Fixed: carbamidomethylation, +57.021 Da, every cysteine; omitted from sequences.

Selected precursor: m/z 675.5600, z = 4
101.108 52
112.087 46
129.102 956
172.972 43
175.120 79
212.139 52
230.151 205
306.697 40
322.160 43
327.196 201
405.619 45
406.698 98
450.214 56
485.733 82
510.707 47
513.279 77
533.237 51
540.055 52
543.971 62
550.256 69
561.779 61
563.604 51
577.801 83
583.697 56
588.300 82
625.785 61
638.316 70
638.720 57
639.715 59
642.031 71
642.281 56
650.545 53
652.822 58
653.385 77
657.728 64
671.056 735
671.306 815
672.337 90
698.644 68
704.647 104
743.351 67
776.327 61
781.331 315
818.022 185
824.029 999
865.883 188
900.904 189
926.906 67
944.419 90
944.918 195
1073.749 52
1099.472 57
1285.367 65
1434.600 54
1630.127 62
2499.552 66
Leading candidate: TKKDDSHSAEDSEDEKEDHKNVR, probability 99%
Formula: C107H171N35O47 | Error: +1.6 ppm | Protein's organism: Homo sapiens | Order not fixed by the main ion series: T1-K2, S6-H7, S12-D14, K16-D18, H19-V22
Peaks accounted for:
mz,ion
101.108,Imm-K
112.087,Imm-R-NH3
175.120,y1+
212.139,b2-H2O+
230.151,b2+
327.196,y5++
406.698,b7++
450.214,b8++
485.733,b9++
513.279,y8++
550.256,b10++
577.801,y9++
588.300,b5+
642.281,b12-H2O++
653.385,y5+
671.056,prec-H2O++++
671.306,prec-NH3++++
704.647,y18+++
743.351,y12++
781.331,y20+++
824.029,y21+++
900.904,y15++
944.419,y16++
944.918,y16++ iso1

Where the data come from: Sample: Homo sapiens. The study develops serial RNA interactome capture (serIC), repeated oligo-dT purification of UV-crosslinked poly(A) RNA-protein complexes, and applies it to nuclei of proliferating K562 cells to define the nuclear RNA-binding proteome. UV-crosslinked samples are compared with non-crosslinked controls across several replicate experiments. Whole proteomes of nuclear and cytoplasmic fractions are also measured for protein abundance. The digesting enzyme was trypsin. The fragments were produced by HCD.